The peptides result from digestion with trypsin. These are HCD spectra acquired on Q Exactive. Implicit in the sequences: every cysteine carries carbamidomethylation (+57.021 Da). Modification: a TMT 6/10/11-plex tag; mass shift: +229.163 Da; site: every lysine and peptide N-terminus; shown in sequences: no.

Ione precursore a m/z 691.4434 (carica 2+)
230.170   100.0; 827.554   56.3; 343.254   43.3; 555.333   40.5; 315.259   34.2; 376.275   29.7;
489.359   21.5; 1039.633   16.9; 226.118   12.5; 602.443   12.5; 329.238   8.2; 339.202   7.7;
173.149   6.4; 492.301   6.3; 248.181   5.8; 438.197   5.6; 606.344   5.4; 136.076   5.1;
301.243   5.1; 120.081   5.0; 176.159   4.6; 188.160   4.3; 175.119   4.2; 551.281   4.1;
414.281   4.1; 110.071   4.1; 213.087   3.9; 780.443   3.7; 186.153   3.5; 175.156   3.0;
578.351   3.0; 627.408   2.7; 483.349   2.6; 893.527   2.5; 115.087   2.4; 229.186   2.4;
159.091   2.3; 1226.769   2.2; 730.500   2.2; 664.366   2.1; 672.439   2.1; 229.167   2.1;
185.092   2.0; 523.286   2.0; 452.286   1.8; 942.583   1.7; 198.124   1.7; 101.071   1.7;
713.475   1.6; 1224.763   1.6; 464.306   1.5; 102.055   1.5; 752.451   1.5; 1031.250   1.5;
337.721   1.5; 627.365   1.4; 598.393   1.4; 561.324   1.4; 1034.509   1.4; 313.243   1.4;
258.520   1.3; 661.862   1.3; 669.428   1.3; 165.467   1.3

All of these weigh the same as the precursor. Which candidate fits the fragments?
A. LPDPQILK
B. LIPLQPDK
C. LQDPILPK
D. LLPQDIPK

A, that is, LPDPQILK.

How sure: 99%
Fragment ions: y1 = 376.275, y2 = 489.359, y3 = 602.443, y4 = 730.500, y5 = 827.554, y5^2 = 414.281, y6 = 942.583, y7 = 1039.633, b1 = 343.254, b3 = 555.333, b5 = 780.443, b6 = 893.527, y4-NH3 = 713.475, a1 = 315.259, a5 = 752.451, PD-CO internal = 185.092, PQ-CO internal = 198.124, PD internal = 213.087, PQ internal = 226.118, PQI internal = 339.202, PDPQ internal = 438.197, PQIL internal = 452.286, PDPQI internal = 551.281, PDPQIL internal = 664.366, imm Q = 101.071, tag ion = 230.170